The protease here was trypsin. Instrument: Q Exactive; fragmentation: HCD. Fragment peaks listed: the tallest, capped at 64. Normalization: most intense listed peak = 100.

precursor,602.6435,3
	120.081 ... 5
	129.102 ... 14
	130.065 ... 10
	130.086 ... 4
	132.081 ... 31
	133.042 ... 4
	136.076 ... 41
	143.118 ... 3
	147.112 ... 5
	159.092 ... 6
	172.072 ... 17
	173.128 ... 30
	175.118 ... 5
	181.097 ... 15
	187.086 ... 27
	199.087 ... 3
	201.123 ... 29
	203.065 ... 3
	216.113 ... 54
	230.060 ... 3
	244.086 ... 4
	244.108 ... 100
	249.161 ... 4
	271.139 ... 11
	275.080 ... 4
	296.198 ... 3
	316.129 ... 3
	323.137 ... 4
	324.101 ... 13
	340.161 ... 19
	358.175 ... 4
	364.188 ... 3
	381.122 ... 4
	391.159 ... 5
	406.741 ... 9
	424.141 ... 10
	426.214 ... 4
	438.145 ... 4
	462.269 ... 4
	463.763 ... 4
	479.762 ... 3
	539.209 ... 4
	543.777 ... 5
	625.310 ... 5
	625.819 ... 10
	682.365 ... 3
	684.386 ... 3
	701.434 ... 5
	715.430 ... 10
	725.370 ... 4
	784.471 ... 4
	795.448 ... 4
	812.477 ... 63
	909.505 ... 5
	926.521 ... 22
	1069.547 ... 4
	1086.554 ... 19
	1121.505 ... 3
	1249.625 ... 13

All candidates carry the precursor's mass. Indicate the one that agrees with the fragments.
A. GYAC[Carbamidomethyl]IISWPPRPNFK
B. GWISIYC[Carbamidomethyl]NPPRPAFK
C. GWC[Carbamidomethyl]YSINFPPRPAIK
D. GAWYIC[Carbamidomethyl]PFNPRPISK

The answer is GWISIYC[Carbamidomethyl]NPPRPAFK, option B. Matched b and y fragment ions: 1 for A, 13 for B, 2 for C and 1 for D.

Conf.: 99%
Assigned peaks:
120.081	immonium F
129.102	y1-H2O
130.086	y1-NH3
133.042	immonium C(cam)
136.076	immonium Y
147.112	y1
159.092	immonium W
173.128	internal-IS-CO
201.123	internal-IS
216.113	a2
244.108	b2
275.080	internal-C[Carbamidomethyl]N
324.101	internal-YC[Carbamidomethyl]
364.188	internal-SIY
406.741	y7++
426.214	b4-H2O
438.145	internal-YC[Carbamidomethyl]N
462.269	y4
463.763	y8++
543.777	y9++
625.310	y10++
715.430	y6
725.370	y12++
795.448	y7-NH3
812.477	y7
909.505	y8-NH3
926.521	y8
1086.554	y9
1249.625	y10